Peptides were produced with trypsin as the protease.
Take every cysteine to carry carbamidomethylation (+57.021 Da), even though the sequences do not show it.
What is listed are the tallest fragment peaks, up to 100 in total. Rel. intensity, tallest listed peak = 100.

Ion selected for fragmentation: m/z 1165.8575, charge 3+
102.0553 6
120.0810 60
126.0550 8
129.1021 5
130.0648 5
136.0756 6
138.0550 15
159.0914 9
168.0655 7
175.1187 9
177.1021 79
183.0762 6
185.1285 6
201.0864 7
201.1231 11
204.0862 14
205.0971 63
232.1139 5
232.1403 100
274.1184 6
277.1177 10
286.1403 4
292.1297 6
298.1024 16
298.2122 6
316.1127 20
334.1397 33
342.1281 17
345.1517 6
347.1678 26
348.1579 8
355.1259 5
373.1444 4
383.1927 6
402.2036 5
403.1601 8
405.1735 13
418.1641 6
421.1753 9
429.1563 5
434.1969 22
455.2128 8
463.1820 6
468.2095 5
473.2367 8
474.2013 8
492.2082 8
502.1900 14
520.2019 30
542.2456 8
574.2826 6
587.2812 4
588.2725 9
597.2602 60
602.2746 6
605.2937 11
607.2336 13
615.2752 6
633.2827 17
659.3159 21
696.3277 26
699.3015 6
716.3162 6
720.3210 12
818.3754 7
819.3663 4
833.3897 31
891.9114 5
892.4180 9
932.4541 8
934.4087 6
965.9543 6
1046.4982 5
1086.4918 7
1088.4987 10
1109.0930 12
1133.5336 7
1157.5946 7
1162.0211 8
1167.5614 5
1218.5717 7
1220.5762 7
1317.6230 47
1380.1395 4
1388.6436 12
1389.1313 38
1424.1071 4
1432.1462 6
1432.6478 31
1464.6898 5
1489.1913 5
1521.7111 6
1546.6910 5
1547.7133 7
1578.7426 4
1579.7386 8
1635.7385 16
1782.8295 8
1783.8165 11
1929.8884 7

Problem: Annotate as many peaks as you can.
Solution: 175.1187 y1; 232.1403 y2; 347.1678 y3; 434.1969 y4; 597.2602 y5; 696.3277 y6; 833.3897 y7; 932.4541 y8; 1046.4982 y9; 1133.5336 y10; 1220.5762 y11; 1317.6230 y12; 659.3159 y12^2; 1464.6898 y13; 1521.7111 y14; 1578.7426 y15; 1635.7385 y16; 818.3754 y16^2; 1782.8295 y17; 891.9114 y17^2; 1929.8884 y18; 1388.6436 y25^2; 1432.1462 y26^2; 205.0971 b2; 334.1397 b3; 405.1735 b4; 520.2019 b5; 633.2827 b6; 720.3210 b7; 602.2746 y11-17^2; 1380.1395 y25-17^2; 502.1900 b5-18; 615.2752 b6-18; 177.1021 a2; 492.2082 a5; 605.2937 a6; 183.0762 internal EA-18; 201.0864 internal EA; 201.1231 internal IS; 277.1177 internal FE; 298.1024 internal EAD-18; 316.1127 internal EAD; 342.1281 internal PED; 348.1579 internal FEA; 455.2128 internal PEDL; 463.1820 internal FEAD; 102.0553 Imm-E; 120.0810 Imm-F; 136.0756 Imm-Y; 892.4180 y17^2+i; 1579.7386 y15+i

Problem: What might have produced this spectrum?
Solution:
  GFEADISPEDLFNMFFGGGFPSSNVHVYSN[Deamidated]GR (0.99)

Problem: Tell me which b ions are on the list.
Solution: b2, b3, b4, b5, b6 and b7.